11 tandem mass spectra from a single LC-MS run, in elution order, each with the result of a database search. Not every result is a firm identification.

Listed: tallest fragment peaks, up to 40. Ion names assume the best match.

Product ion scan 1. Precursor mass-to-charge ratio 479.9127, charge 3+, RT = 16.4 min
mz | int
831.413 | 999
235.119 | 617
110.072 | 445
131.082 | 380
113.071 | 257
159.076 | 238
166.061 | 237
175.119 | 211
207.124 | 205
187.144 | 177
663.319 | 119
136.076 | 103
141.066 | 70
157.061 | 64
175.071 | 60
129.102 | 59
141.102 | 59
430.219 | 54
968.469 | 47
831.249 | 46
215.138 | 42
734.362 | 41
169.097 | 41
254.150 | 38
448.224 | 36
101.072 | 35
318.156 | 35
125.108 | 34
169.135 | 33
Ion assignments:
y7 831.413
int PH 235.119
immonium H 110.072
a2 131.082
b2 159.076
y1 175.119
int PH-CO 207.124
int TL-CO 187.144
y5 663.319
b2-H2O 141.066
int PA-CO 141.102
y3-H2O 430.219
y8 968.469
int TL 215.138
y6 734.362
int PA 169.097
b3-H2O 254.150
immonium Q 101.072
Proposed peptide: GTLTPHPASQW(ox)AR
Conf.: 75%
Other candidates: something unlisted - 25%
Measured neutral mass: 1436.716 Da

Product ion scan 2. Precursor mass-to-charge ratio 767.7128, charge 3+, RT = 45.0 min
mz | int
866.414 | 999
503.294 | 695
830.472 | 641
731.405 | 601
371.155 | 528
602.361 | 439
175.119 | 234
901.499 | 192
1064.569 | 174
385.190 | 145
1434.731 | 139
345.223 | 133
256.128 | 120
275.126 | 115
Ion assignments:
b8 866.414
y5 503.294
y8 830.472
y7 731.405
int PGTD 371.155
y6 602.361
y1 175.119
y9 901.499
y10 1064.569
b3 385.190
y14 1434.731
y3 345.223
int PSA 256.128
Proposed peptide: NRNPPSAEPGTDYAVEVGTAVR as its M+1 isotope
Conf.: 90%
Other candidates: none in contention
Calculated monoisotopic mass: 2299.1193 Da
Cleavages seen: 10 of 21
Measured neutral mass: 2300.117 Da (M+1 peak)

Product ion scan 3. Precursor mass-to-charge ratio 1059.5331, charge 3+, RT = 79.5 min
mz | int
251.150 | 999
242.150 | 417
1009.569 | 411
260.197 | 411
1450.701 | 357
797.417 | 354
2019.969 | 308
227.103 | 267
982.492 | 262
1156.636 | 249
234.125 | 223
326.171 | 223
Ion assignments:
b2 251.150
b10 1009.569
y2 260.197
y12 1450.701
b8 797.417
y17 2019.969
int PE 227.103
y8 982.492
b11 1156.636
int PEV 326.171
Proposed peptide: IHTSTTGVLVFPEVDEPEEIHIDQNDLK as its M+1 isotope
Conf.: 90%
Other candidates: none in contention
Calculated monoisotopic mass: 3174.5721 Da
Cleavages seen: 7 of 27
Measured neutral mass: 3175.577 Da (M+1 peak)

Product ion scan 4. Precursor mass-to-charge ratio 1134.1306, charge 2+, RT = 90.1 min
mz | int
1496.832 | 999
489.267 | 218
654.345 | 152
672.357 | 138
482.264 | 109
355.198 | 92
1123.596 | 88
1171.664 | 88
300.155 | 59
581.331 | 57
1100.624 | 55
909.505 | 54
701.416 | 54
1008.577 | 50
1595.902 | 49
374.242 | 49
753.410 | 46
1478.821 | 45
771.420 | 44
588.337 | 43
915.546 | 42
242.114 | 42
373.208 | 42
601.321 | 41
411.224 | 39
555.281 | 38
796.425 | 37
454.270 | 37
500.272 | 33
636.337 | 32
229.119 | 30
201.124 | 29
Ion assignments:
y15 1496.832
y5 489.267
b7-H2O 654.345
b7 672.357
b4-H2O 355.198
y12 1171.664
int VEA 300.155
y11 1100.624
y7 701.416
y16 1595.902
y4 374.242
b8-H2O 753.410
y15-H2O 1478.821
b8 771.420
y6 588.337
y9 915.546
b3-H2O 242.114
b4 373.208
b6 601.321
b5-H2O 454.270
int VE 229.119
y2-NH3 201.124
Proposed peptide: ATSIVEAVPEVAGQTILVN(deam)GVAK
Conf.: 98%
Other candidates: none in contention
Calculated monoisotopic mass: 2266.2420 Da
Cleavages seen: 11 of 22
Measured neutral mass: 2266.247 Da

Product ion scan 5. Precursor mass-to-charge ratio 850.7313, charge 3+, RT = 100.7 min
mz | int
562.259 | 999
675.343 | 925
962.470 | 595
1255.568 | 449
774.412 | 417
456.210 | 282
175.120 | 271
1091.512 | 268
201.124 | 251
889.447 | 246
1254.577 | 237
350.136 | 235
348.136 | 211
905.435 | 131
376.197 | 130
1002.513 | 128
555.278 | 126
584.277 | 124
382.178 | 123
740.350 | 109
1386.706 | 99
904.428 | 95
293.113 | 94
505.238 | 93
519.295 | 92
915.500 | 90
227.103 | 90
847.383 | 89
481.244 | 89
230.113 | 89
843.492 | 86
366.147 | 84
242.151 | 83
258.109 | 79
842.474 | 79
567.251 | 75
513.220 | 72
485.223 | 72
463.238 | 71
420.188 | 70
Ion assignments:
y5 562.259
y6 675.343
y9 962.470
y7 774.412
int QPTE 456.210
y1 175.120
y10 1091.512
y11 1254.577
int YEG 350.136
b3-H2O 348.136
y8 905.435
y3 376.197
int SFF 382.178
b6 740.350
int YE 293.113
y4 505.238
int SFFV 481.244
b3 366.147
b4 513.220
a4 485.223
Proposed peptide: MSFFVQPTEEVYEGMVIGENSR as its M+1 isotope
Conf.: 99%
Other candidates: none in contention
Calculated monoisotopic mass: 2548.1614 Da
Cleavages seen: 13 of 21
Measured neutral mass: 2549.172 Da (M+1 peak)

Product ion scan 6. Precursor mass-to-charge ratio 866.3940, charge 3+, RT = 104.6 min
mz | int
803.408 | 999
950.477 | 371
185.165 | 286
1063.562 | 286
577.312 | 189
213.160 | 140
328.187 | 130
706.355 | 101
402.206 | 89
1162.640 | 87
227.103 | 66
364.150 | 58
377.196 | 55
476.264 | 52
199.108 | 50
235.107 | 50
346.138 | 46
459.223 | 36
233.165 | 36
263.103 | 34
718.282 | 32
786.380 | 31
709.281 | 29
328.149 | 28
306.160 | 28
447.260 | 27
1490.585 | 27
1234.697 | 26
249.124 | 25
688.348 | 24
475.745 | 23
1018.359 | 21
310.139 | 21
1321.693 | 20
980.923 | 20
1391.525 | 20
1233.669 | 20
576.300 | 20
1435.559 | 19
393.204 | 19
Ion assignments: nothing assigned
Proposed peptide: no confident match
Measured neutral mass: 2596.160 Da

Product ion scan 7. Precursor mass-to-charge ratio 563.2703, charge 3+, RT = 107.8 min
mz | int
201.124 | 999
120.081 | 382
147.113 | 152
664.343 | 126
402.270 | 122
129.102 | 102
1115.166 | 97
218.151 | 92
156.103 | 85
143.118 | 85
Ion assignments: nothing assigned
Proposed peptide: unassigned
Measured neutral mass: 1686.789 Da

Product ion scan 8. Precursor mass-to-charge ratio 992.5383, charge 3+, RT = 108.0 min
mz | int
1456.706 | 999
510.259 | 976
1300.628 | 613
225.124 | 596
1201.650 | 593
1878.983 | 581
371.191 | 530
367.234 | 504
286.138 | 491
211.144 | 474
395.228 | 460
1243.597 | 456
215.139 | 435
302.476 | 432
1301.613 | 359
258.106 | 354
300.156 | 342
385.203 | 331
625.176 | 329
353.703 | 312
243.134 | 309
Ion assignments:
y13 1456.706
b5-H2O 510.259
y11 1300.628
b2-H2O 225.124
y17 1878.983
int IEQ 371.191
int GLD 286.138
int PL 211.144
b4-H2O 395.228
y10 1243.597
a2 215.139
int EQ 258.106
b3 300.156
b2 243.134
Proposed peptide: ELGLDVIEQVPLIVGVGPNNHQYLETK as its M+1 isotope
Conf.: 60%
Other candidates: something unlisted - 40%
Measured neutral mass: 2974.593 Da (M+1 peak)

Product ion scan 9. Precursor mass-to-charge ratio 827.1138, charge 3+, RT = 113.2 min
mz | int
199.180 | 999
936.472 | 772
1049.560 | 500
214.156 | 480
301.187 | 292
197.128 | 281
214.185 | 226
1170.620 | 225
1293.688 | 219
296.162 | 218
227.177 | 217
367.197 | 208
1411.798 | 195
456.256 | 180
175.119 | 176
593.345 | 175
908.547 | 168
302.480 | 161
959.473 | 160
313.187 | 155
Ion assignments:
a2 199.180
y8 936.472
y9 1049.560
y11 1293.688
b2 227.177
y1 175.119
y5 593.345
Proposed peptide: LIAETAHAHGALMILDEVLTGFR as its M+1 isotope
Conf.: 60%
Other candidates: LIAETAHAHGALMIIDEVLTGFR as its M+1 isotope - 30%
Measured neutral mass: 2478.320 Da (M+1 peak)

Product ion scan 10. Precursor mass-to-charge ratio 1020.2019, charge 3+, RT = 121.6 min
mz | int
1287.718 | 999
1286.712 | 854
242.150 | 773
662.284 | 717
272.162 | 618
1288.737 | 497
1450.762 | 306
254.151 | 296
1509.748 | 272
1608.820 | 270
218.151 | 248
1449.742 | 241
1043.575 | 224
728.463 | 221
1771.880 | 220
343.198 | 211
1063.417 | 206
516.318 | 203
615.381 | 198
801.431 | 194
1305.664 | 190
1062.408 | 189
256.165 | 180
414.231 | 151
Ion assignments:
y12 isotope 1287.718
y12 1286.712
b13 1509.748
b14 1608.820
y2 218.151
b9 1043.575
y7 728.463
b15 1771.880
y5 516.318
y6 615.381
b7 801.431
b11 1305.664
Proposed peptide: GYRPVVEIQ(deam)FDGFVYPAFDQIVAQVAK as its M+1 isotope
Conf.: 90%
Other candidates: none in contention
Calculated monoisotopic mass: 3056.5648 Da
Cleavages seen: 10 of 26
Measured neutral mass: 3057.584 Da (M+1 peak)

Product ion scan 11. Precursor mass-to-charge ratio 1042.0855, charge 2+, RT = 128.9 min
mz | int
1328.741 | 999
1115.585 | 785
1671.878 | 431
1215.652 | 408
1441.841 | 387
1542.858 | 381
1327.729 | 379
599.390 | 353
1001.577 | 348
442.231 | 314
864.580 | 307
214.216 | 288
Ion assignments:
y12 1328.741
y14 1542.858
b4 442.231
Proposed peptide: VEVNPLTGIDKEKAVEIAR as its M+2 isotope
Conf.: 60%
Other candidates: VGAALETLLVDSWGAPLLTR as its M+1 isotope - 5%; something unlisted - 35%
Measured neutral mass: 2082.156 Da (M+2 peak)

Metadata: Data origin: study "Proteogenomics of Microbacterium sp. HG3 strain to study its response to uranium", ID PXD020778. Organism: Microbacterium sp. Sample details: strain: HG3. The enzyme used for digestion was trypsin. Acquisition instrument: Q Exactive HF.